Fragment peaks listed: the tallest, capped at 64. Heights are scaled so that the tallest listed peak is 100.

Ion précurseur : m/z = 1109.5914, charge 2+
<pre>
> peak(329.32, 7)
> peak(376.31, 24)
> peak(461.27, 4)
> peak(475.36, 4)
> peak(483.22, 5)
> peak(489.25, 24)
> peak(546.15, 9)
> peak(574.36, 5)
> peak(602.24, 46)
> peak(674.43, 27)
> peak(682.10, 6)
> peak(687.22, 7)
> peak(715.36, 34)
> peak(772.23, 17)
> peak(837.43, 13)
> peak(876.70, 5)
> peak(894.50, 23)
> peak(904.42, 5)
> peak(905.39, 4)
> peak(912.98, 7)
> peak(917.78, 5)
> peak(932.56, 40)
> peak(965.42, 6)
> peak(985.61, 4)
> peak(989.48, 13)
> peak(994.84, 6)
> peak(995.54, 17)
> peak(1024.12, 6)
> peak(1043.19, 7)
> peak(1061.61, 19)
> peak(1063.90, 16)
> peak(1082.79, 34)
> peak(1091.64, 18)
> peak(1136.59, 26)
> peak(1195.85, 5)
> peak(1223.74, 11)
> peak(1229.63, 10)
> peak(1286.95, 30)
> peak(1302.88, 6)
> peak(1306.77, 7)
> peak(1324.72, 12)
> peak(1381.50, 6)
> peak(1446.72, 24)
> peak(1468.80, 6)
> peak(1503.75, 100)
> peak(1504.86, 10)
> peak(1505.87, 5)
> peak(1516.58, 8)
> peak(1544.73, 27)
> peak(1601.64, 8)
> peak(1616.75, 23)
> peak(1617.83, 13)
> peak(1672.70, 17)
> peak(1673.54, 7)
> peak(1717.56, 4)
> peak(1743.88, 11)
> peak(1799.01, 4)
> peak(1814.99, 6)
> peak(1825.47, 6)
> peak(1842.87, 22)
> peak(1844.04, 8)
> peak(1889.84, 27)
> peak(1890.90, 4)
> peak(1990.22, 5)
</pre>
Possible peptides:
- (+229.16)-VC(+57.02)LIGC(+57.02)GFSTGYGAAVK(+229.16) (0.99)
Mass error: -0.4 ppm
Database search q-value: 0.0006
From protein: All-trans-retinol dehydrogenase [NAD(+)] ADH7 (ADH7, P40394)
Protein positions: 181-197
Order not fixed by the main ion series: none
Labelled peaks:
<pre>
> peak(329.32, 7) = b_1
> peak(376.31, 24) = y_1
> peak(461.27, 4) = a_2
> peak(475.36, 4) = y_2
> peak(483.22, 5) = ?
> peak(489.25, 24) = b_2
> peak(546.15, 9) = ?
> peak(574.36, 5) = a_3
> peak(602.24, 46) = b_3
> peak(674.43, 27) = y_5
> peak(682.10, 6) = ?
> peak(687.22, 7) = ?
> peak(715.36, 34) = b_4
> peak(772.23, 17) = ?
> peak(837.43, 13) = y_6
> peak(876.70, 5) = ?
> peak(894.50, 23) = y_7
> peak(904.42, 5) = a_6
> peak(905.39, 4) = ?
> peak(912.98, 7) = ?
> peak(917.78, 5) = ?
> peak(932.56, 40) = b_6
> peak(965.42, 6) = ?
> peak(985.61, 4) = ?
> peak(989.48, 13) = b_7
> peak(994.84, 6) = ?
> peak(995.54, 17) = y_8
> peak(1024.12, 6) = ?
> peak(1043.19, 7) = ?
> peak(1061.61, 19) = ?
> peak(1063.90, 16) = ?
> peak(1082.79, 34) = y_9
> peak(1091.64, 18) = ?
> peak(1136.59, 26) = b_8
> peak(1195.85, 5) = ?
> peak(1223.74, 11) = b_9
> peak(1229.63, 10) = y_10
> peak(1286.95, 30) = ?
> peak(1302.88, 6) = ?
> peak(1306.77, 7) = b_10-H2O
> peak(1324.72, 12) = b_10
> peak(1381.50, 6) = ?
> peak(1446.72, 24) = y_12
> peak(1468.80, 6) = ?
> peak(1503.75, 100) = y_13
> peak(1504.86, 10) = y_13 iso1
> peak(1505.87, 5) = ?
> peak(1516.58, 8) = ?
> peak(1544.73, 27) = b_12
> peak(1601.64, 8) = b_13
> peak(1616.75, 23) = y_14
> peak(1617.83, 13) = y_14 iso1
> peak(1672.70, 17) = b_14
> peak(1673.54, 7) = b_14 iso1
> peak(1717.56, 4) = ?
> peak(1743.88, 11) = b_15
> peak(1799.01, 4) = ?
> peak(1814.99, 6) = ?
> peak(1825.47, 6) = ?
> peak(1842.87, 22) = b_16
> peak(1844.04, 8) = b_16 iso1
> peak(1889.84, 27) = y_16
> peak(1890.90, 4) = y_16 iso1
> peak(1990.22, 5) = ?
</pre>

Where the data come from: Sample species: Homo sapiens. Exploratory study of the host proteome in bronchoalveolar lavage fluid supernatant from tuberculosis patients, comparing active pretreatment TB cases with clinically cured patients at the end of standard 6-month therapy (one of whom later relapsed). All ten patient samples were multiplexed in a single TMT 10-plex set and fractionated into 10 fractions before LC-MS. Sample details: material: bronchoalveolar lavage fluid supernatant; mixed groups: active TB pretreatment and end of treatment in one TMT set; extract: albumin and IgG depleted, C18 StageTip fractionated peptides; fraction: fraction 10. The protease here was trypsin. Fragmentation: CID; instrument: Orbitrap Fusion Lumos. The fragment scans are low resolution (about ±0.5 m/z).